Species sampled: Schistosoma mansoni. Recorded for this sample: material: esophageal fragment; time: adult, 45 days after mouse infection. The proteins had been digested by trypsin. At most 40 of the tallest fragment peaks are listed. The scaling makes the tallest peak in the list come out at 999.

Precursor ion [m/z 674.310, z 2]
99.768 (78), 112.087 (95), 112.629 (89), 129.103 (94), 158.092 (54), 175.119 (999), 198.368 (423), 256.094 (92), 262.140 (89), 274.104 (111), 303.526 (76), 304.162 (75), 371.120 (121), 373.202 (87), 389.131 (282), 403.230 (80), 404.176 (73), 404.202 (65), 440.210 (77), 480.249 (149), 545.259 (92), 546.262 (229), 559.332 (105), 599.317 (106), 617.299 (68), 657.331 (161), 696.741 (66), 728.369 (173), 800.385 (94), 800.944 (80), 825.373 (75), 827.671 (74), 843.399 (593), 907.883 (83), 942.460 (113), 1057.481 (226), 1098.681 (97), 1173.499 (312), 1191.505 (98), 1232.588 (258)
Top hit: DGTDVDADRVER
Conf.: very strong
Modified residues: none
Formula: C52H86N18O24
Calculated mass: 1346.6062 Da
Protein match: Caspase-3 (C4Q500)
Residues: 77-88
Fragment assignments:
  175.119 y1
  843.399 y7-NH3
  1173.499 b11
  389.131 b4
  1232.588 y11
  728.369 y6-NH3
  657.331 y5-NH3
  480.249 y8^2+
  371.120 b4-H2O
  942.460 y8-NH3
  274.104 b3
  559.332 y4
  112.087 imm(R-NH3)
  256.094 b3-H2O
  373.202 y6^2+
  403.230 y3
  304.162 y2
  158.092 y1-NH3